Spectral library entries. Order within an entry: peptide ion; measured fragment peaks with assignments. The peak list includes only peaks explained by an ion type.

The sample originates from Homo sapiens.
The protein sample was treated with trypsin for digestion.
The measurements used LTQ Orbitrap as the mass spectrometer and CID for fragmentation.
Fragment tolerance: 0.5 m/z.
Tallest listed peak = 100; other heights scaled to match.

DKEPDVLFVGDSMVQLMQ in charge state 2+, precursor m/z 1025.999
355.32; 23 = b3-H2O
501.37; 25 = y4-H2O
797.44; 26 = b7
836.24; 22 = y7
953.19; 100 = b17++
1043.60; 79 = b9
1215.71; 18 = b11
1532.55; 97 = b14
1773.80; 50 = b16
1904.87; 35 = b17
How sure: 0.99